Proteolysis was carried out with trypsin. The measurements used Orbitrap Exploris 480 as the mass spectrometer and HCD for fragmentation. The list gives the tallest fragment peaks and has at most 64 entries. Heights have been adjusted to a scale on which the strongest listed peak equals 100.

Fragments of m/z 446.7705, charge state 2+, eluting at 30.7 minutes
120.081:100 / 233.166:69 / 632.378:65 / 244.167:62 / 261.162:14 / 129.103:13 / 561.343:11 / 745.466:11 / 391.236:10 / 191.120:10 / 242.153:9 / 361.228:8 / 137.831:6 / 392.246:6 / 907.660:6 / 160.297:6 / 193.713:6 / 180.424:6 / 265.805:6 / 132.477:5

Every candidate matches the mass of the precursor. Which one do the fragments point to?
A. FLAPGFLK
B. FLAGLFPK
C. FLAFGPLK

Candidate B. Matches among the b and y ions: 4 for A, 6 for B and 4 for C.

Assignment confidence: confident
Labelled peaks:
mz,ion
120.081,imm F
233.166,a2
632.378,y6
244.167,y2
261.162,b2
129.103,y1-H2O
561.343,y5
745.466,y7
391.236,y3
242.153,int LAG